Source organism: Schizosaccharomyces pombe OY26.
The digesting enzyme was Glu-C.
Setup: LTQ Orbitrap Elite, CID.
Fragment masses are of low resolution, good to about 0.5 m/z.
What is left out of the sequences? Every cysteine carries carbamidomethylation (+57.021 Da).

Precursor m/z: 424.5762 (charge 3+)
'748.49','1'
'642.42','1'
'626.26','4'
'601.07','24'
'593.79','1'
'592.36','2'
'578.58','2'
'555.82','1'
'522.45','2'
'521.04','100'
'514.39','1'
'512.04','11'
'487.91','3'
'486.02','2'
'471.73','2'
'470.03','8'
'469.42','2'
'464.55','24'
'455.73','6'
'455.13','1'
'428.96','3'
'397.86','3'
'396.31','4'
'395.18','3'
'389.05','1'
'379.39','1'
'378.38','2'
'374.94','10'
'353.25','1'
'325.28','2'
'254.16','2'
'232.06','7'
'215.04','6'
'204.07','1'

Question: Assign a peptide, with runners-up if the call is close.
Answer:
- ACIATLKRLPE (prob. 0.99)

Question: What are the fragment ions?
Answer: b2 at 232.06, y7++ at 428.96, y8++ at 464.55, y9-H2O++ at 512.04, y9++ at 521.04, y10++ at 601.07

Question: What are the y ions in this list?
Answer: y7, y8, y9 and y10.

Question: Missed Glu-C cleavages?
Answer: No, none.

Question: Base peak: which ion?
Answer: Identity of m/z 521.04: y9++ - the last 9 residues (IATLKRLPE), charge 2+.